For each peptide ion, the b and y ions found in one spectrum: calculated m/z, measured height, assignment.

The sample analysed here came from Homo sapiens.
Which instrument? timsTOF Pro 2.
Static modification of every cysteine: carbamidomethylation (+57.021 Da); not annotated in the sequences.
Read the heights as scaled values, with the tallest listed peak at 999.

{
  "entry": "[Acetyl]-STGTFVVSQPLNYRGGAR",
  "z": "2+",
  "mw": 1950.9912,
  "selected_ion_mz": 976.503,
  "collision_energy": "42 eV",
  "data": [[288.119, 526, "b3"], [536.235, 945, "b5"], [635.304, 483, "b6"], [734.372, 344, "b7"], [821.404, 999, "b8"], [906.490, 107, "y8"], [1003.543, 290, "y9"]]
}

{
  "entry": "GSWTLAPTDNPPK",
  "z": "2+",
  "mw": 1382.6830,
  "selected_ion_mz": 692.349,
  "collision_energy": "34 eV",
  "data": [[341.218, 729, "y3"], [432.188, 918, "b4"], [545.272, 391, "b5"], [570.288, 391, "y5"], [616.309, 540, "b6"], [671.336, 364, "y6"], [768.389, 999, "y7"], [839.426, 391, "y8"], [952.510, 918, "y9"], [1043.479, 135, "b10"], [1053.557, 446, "y10"]]
}

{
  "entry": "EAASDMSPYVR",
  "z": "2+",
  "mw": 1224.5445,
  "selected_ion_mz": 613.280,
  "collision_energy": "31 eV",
  "data": [[272.124, 298, "b3"], [274.187, 171, "y2"], [359.156, 194, "b4"], [437.251, 183, "y3"], [474.183, 220, "b5"], [534.303, 581, "y4"], [605.224, 190, "b6"], [621.336, 932, "y5"], [692.256, 164, "b7"], [752.376, 854, "y6"], [867.403, 324, "y7"], [954.435, 999, "y8"], [1025.472, 470, "y9"], [1096.509, 190, "y10"]]
}

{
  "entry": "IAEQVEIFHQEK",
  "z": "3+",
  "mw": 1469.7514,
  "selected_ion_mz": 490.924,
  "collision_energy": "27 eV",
  "data": [[271.140, 257, "y4++"], [401.216, 274, "y6++"], [404.214, 307, "y3"], [442.230, 408, "b4"], [465.738, 274, "y7++"], [515.272, 234, "y8++"], [541.273, 474, "y4"], [541.298, 217, "b5"], [579.301, 274, "y9++"], [643.822, 685, "y10++"], [670.341, 234, "b6"], [679.341, 999, "y11++"], [688.341, 555, "y5"], [783.425, 224, "b7"], [801.425, 424, "y6"], [930.468, 484, "y7"], [930.493, 204, "b8"], [1029.536, 451, "y8"], [1157.595, 107, "y9"]]
}

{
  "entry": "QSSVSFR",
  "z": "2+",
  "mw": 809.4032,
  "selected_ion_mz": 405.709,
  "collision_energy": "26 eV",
  "data": [[322.187, 189, "y2"], [409.219, 954, "y3"], [508.288, 315, "y4"], [595.320, 999, "y5"], [636.299, 37, "b6"], [682.352, 442, "y6"]]
}

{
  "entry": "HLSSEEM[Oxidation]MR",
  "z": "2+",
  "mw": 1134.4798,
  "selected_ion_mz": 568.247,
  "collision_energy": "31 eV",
  "data": [[251.150, 999, "b2"], [306.159, 365, "y2"], [582.237, 695, "y4"], [798.312, 695, "y6"], [830.335, 634, "b7"], [885.344, 938, "y7"], [998.428, 739, "y8"]]
}

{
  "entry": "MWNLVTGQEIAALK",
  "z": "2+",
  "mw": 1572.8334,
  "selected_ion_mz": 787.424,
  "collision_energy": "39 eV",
  "data": [[318.127, 616, "b2"], [432.170, 392, "b3"], [515.355, 89, "y5"], [545.254, 999, "b4"], [644.323, 357, "b5"], [644.398, 606, "y6"], [745.370, 419, "b6"], [772.456, 268, "y7"], [829.478, 526, "y8"], [930.525, 722, "y9"], [1029.594, 714, "y10"], [1059.493, 330, "b9"], [1142.678, 312, "y11"], [1256.721, 205, "y12"]]
}

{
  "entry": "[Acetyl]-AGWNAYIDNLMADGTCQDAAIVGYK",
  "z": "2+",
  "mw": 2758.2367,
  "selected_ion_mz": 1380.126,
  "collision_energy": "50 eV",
  "data": [[310.176, 380, "y2"], [367.198, 999, "y3"], [466.266, 472, "y4"], [471.199, 343, "b4"], [542.236, 564, "b5"], [579.350, 564, "y5"], [650.387, 319, "y6"], [705.299, 325, "b6"], [721.424, 264, "y7"], [818.383, 723, "b7"], [836.451, 306, "y8"], [933.410, 257, "b8"], [964.510, 276, "y9"], [1047.453, 282, "b9"], [1124.541, 264, "y10"], [1160.537, 515, "b10"], [1225.588, 129, "y11"], [1282.610, 441, "y12"], [1291.578, 141, "b11"], [1362.615, 313, "b12"], [1397.637, 129, "y13"], [1468.674, 178, "y14"], [1477.642, 178, "b13"], [1599.714, 215, "y15"]]
}

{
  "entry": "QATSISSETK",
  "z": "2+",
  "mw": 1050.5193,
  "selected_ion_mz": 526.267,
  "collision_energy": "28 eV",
  "data": [[377.203, 395, "y3"], [464.235, 75, "y4"], [551.267, 783, "y5"], [664.351, 649, "y6"], [675.331, 418, "b7"], [751.383, 693, "y7"], [852.431, 999, "y8"], [923.468, 679, "y9"]]
}

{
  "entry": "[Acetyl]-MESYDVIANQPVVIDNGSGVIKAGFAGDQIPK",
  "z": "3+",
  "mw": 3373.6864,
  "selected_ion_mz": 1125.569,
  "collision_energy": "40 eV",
  "data": [[357.250, 867, "y3"], [390.133, 373, "b3"], [553.196, 999, "b4"], [566.311, 746, "y11++"], [668.223, 812, "b5"], [700.898, 571, "y14++"], [767.292, 933, "b6"], [772.925, 439, "y16++"], [875.462, 285, "y8"], [880.376, 779, "b7"], [887.460, 110, "y18++"], [944.002, 538, "y19++"], [951.413, 977, "b8"], [993.536, 450, "y20++"], [1091.597, 637, "y22++"], [1155.626, 714, "y23++"], [1193.514, 637, "b10"], [1212.648, 593, "y24++"], [1222.112, 626, "b23++"], [1248.166, 812, "y25++"], [1304.708, 593, "y26++"], [1354.243, 571, "y27++"], [1389.635, 241, "b12"], [1488.704, 505, "b13"], [1544.843, 252, "y16"]]
}